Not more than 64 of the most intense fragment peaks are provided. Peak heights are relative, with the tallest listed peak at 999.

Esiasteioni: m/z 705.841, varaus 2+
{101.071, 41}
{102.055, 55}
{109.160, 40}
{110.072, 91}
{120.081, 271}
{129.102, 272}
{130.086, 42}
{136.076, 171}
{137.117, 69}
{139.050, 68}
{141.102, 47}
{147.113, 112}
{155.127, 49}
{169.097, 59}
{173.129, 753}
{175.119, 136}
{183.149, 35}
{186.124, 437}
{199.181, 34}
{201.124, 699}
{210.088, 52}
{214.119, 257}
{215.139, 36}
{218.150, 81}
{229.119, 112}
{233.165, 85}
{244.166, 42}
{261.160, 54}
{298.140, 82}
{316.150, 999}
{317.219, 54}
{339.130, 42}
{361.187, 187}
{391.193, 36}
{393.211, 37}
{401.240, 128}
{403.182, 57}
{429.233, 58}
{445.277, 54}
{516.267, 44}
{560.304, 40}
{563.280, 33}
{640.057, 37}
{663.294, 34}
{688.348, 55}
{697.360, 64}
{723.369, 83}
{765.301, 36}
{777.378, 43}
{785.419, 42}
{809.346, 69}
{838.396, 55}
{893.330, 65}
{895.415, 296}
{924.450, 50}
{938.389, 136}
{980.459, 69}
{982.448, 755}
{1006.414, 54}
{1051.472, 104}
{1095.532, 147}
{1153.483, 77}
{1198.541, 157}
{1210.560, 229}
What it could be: {"SLDISGDYDQVAK": "almost certain, 99%"}
Chemical formula: C60H95N15O24
Monoisotopic mass: 1409.6674 Da
Cleavages seen: 11 of 12
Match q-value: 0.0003
Protein's organism: Drosophila melanogaster
Neutral mass: 1409.667 Da
Residues the ladder does not order: S1-L2
Identified fragments:
m/z 101.071: imm(Q)
m/z 129.102: y1-H2O
m/z 130.086: y1-NH3
m/z 136.076: imm(Y)
m/z 147.113: y1
m/z 173.129: a2
m/z 201.124: b2
m/z 218.150: y2
m/z 229.119: int(LD)
m/z 298.140: b3-H2O
m/z 316.150: b3
m/z 317.219: y3
m/z 401.240: a4
m/z 429.233: b4
m/z 445.277: y4
m/z 516.267: b5
m/z 560.304: y5
m/z 723.369: y6
m/z 838.396: y7
m/z 895.415: y8
m/z 982.448: y9
m/z 1095.532: y10
m/z 1210.560: y11

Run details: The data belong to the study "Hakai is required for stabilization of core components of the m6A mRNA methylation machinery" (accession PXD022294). Source species: Drosophila melanogaster. Experimental condition: strain: S2R+; material: cells; silac mix: Hakai knockdown (heavy) vs lacZ control knockdown (light), forward. Digestion of the proteins employed trypsin. Acquisition: HCD on Q Exactive Plus.